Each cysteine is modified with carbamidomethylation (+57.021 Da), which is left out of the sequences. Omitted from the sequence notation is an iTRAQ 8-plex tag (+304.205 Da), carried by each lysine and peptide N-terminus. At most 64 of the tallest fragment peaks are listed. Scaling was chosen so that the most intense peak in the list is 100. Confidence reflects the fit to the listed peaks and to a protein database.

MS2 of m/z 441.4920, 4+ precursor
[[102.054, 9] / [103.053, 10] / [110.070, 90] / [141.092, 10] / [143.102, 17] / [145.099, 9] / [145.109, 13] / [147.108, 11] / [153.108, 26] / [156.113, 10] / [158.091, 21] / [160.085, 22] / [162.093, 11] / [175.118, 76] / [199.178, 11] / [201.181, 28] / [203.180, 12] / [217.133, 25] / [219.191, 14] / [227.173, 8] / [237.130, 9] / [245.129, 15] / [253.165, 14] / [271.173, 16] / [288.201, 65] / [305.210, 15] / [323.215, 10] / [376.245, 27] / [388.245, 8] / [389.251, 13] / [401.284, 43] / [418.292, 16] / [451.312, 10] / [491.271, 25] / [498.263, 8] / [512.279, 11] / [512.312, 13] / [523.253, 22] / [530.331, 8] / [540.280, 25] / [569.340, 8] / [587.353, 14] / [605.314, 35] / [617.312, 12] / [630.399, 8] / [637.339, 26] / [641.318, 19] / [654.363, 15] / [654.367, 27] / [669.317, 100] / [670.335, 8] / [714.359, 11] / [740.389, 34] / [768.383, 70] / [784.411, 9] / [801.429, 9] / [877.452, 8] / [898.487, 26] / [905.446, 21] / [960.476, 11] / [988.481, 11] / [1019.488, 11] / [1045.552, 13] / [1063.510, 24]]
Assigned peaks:
y1 +R 175.118
y5 654.367
y6 +F 801.429
y7 +P 898.487
y8 +F 1045.552
b1 +A 376.245
b2 +D 491.271
b3 +N 605.314
y1-NH3 158.091
y4-NH3 540.280
y5-NH3 637.339
y6-NH3 784.411
immonium E 102.054
intact tag 305.210
First choice: ADNIFPFPERPR (99%)
Mods: only the fixed ones | Calculated monoisotopic mass: 1761.9469 Da | Precursor error: -4.5 ppm | Share of listed intensity explained: 26% | Bonds covered: 8 of 11 | Observed mass: 1761.939 Da | Stretches of unproven order: P8-P11

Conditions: The sample under study is from Mus musculus. Experimental condition: material: cultured fibroblast cells; time: 24 h treatment; medium: DMEM with 10% fetal bovine serum; mixed in run: normal NIH-3T3 and Ras-transformed NIH-3T3 cells treated with vehicle (DMSO), geldanamycin, PU-H71 or pochoxime A. Proteins were subjected to digestion with trypsin. Measurements were performed with TripleTOF 5600 as the instrument.